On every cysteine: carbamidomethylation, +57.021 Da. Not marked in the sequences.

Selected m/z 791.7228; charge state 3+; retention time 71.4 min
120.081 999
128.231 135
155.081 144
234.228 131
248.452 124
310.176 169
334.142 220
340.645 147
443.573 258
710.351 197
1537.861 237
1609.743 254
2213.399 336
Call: ADFIQSVSVSSTMGPGVWVDYK (confidence 60%)
Assigned peaks:
120.081 999 F immonium
128.231 135 unknown
155.081 144 GP internal
234.228 131 unknown
248.452 124 unknown
310.176 169 y2
334.142 220 b3
340.645 147 unknown
443.573 258 unknown
710.351 197 y5
1537.861 237 unknown
1609.743 254 unknown
2213.399 336 unknown

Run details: Recorded for this sample: material: cell pellet. Enzymatic digestion was performed using trypsin. Recorded on Q Exactive.